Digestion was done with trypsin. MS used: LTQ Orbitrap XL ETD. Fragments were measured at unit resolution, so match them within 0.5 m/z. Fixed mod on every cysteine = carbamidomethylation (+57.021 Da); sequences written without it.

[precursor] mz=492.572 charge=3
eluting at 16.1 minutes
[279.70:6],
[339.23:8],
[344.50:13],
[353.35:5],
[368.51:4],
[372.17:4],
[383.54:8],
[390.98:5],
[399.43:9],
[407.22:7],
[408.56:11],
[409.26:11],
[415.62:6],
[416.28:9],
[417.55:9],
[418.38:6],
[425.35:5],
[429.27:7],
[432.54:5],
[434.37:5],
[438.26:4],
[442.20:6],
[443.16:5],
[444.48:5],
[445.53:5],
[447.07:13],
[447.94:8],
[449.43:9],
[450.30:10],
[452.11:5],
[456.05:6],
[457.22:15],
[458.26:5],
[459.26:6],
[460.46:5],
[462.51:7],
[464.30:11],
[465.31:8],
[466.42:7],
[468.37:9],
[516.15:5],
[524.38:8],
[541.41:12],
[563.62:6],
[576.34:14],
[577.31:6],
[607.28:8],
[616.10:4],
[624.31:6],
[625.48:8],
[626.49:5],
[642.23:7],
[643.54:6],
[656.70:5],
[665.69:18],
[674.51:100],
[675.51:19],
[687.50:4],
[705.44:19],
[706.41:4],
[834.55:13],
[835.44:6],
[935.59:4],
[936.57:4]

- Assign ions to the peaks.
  [(576.34, "y4"), (705.44, "y5"), (834.55, "y6"), (935.59, "y7"), (468.37, "y7^2"), (674.51, "y11^2"), (541.41, "b5"), (425.35, "b4-NH3"), (524.38, "b5-NH3"), (665.69, "b11^2 or y11-H2O^2"), (577.31, "y4 M+1"), (706.41, "y5 M+1"), (835.44, "y6 M+1")]

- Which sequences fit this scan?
  KPSEVTEEEYHK [high, 99%]